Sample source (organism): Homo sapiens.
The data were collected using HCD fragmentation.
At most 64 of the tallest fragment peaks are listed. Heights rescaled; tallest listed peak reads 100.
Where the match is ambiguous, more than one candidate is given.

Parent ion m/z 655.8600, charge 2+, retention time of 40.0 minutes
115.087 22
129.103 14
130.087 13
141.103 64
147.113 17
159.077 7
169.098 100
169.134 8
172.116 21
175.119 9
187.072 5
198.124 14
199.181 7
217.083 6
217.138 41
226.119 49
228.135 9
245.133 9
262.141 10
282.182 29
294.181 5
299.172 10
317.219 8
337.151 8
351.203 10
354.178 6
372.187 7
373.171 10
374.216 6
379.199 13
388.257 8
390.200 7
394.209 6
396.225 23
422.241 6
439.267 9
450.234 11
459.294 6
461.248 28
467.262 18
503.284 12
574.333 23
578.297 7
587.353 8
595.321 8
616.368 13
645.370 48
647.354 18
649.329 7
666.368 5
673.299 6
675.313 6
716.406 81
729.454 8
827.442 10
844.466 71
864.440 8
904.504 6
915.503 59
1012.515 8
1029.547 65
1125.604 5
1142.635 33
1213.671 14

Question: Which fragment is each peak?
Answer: a2 at 141.103 | b2 at 169.098 | y1 at 175.119 | int. LN at 228.135 | b3 at 282.182 | int. ALN at 299.172 | y3 at 374.216 | b4-NH3 at 379.199 | b4 at 396.225 | a5 at 439.267 | b5-NH3 at 450.234 | y4 at 461.248 | b5 at 467.262 | y5 at 574.333 | b6-NH3 at 578.297 | b6 at 595.321 | y6 at 645.370 | precursor-NH3^2 at 647.354 | b7-NH3 at 649.329 | y7 at 716.406 | y8-NH3 at 827.442 | y8 at 844.466 | y9 at 915.503 | y10-NH3 at 1012.515 | y10 at 1029.547 | y11-NH3 at 1125.604 | y11 at 1142.635 | y12 at 1213.671

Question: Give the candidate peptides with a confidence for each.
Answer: PALNAQAALSQAR (secure)

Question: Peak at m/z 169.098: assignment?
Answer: Ion: b2. m/z: 169.098. Corresponds to the first 2 residues (PA), charge 1+.

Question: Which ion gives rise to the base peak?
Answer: Ion b2 is the peak at m/z 169.098: the first 2 residues (PA), charge 1+.

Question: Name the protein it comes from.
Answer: Protein ZNRD2 (ZNRD2, O60232), residues 85 to 97.

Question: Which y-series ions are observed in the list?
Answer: y1, y3, y4, y5, y6, y7, y8, y9, y10, y11 and y12.